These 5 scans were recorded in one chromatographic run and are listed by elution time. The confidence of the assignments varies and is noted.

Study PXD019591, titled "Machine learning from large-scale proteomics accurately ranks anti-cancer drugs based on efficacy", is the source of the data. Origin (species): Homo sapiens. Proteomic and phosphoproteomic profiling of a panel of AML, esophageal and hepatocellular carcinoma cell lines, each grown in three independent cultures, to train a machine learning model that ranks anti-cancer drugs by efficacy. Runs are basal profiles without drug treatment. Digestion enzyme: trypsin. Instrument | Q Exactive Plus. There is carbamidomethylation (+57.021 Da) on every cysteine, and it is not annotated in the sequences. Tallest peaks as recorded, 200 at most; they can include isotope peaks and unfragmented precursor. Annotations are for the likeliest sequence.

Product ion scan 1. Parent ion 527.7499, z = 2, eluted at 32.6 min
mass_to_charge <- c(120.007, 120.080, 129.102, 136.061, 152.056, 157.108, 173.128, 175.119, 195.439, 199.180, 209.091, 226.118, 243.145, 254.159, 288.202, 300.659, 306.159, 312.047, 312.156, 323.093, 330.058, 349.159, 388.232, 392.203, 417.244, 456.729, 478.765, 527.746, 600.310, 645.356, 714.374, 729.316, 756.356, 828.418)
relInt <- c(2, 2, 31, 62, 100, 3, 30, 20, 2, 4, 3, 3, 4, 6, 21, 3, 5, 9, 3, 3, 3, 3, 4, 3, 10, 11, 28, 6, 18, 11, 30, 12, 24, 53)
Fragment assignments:
157.11 → y1-H2O
175.12 → y1
226.12 → b2-NH3
243.15 → b2
288.20 → y2
417.24 → y3
478.77 → precursor-H3PO4^2
527.75 → precursor^2
645.36 → y5
714.37 → y6-H3PO4
828.42 → y7-H3PO4
Assignment: KNS[Phospho]LDELR
Confidence: secure
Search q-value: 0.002

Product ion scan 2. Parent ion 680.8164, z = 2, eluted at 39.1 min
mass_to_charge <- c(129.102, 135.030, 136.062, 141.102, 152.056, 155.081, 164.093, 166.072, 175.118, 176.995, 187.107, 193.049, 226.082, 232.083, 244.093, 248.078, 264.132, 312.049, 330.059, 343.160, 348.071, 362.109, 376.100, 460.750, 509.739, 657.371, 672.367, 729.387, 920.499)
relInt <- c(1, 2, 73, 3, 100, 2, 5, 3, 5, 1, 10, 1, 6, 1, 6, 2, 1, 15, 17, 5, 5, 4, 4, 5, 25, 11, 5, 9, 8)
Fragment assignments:
175.12 → y1
226.08 → b2-H2O
244.09 → b2
343.16 → b3
362.11 → internal PPS[Phospho]
460.75 → y9-H3PO4^2
509.74 → y9^2
657.37 → y6
920.50 → y9-H3PO4
Assignment: QDVPPS[Phospho]PSQVAR
Confidence: favoured

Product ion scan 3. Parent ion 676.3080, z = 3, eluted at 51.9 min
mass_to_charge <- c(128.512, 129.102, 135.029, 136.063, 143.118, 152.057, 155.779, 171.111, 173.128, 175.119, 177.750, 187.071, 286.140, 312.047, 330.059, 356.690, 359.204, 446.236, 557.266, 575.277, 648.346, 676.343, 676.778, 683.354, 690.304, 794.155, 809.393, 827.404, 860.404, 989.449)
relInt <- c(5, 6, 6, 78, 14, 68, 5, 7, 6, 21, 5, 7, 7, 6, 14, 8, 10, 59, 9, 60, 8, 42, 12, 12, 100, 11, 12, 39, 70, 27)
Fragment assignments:
143.12 → internal GI-CO
171.11 → internal GI
173.13 → a2
175.12 → y1
187.07 → internal EG
286.14 → internal GLD
359.20 → y3
446.24 → y4
557.27 → y5-H2O
575.28 → y5
683.35 → b6-H3PO4
690.30 → y6
827.40 → b8-H3PO4
860.40 → y8
989.45 → y9
Assignment: ISHS[Phospho]LYSGIEGLDESPSR
Confidence: uncertain
Could also be: IS[Phospho]HSLYSGIEGLDESPSR (uncertain); ISHSLYS[Phospho]GIEGLDESPSR (outside chance)
The peaks do not settle the modification site.

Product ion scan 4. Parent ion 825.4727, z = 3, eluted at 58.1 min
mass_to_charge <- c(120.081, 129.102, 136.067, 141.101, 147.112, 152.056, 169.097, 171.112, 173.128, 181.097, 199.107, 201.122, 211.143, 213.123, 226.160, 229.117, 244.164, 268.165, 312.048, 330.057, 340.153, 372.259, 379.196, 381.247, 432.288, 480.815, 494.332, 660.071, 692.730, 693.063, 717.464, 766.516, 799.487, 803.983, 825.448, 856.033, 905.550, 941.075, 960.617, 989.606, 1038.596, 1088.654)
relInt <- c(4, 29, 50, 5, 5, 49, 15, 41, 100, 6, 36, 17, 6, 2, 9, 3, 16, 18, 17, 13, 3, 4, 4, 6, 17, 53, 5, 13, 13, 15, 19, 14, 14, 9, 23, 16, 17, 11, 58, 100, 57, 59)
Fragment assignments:
129.10 → y1-H2O
141.10 → internal PA-CO
147.11 → y1
169.10 → internal PA
171.11 → internal AV
173.13 → a2
181.10 → internal PT-H2O
199.11 → internal PT
201.12 → b2
211.14 → internal LP
244.16 → y2
268.17 → internal PAV
372.26 → y3
381.25 → internal PAVL
432.29 → y8^2
480.82 → y9^2
494.33 → internal PAVLL
766.52 → y7
799.49 → y15-H3PO4^2
856.03 → y16-H3PO4^2
941.08 → y18-H3PO4^2
960.62 → y9
989.61 → y19-H3PO4^2
1038.60 → y19^2
1088.65 → y21-H3PO4^2
Assignment: SLPTPAVLLS[Phospho]PTKEPPPLLAKPK
Confidence: favoured
Could also be: SLPTPAVLLSPT[Phospho]KEPPPLLAKPK (outside chance)
The peaks do not settle the modification site.

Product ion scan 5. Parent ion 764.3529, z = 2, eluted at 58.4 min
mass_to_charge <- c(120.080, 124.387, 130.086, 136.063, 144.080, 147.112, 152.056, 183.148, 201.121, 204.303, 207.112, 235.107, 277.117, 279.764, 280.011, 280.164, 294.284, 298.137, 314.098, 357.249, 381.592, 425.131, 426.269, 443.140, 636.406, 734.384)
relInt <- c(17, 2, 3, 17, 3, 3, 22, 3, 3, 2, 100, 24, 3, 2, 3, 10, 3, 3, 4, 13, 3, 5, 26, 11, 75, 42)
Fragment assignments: nothing assigned
Assignment: unidentified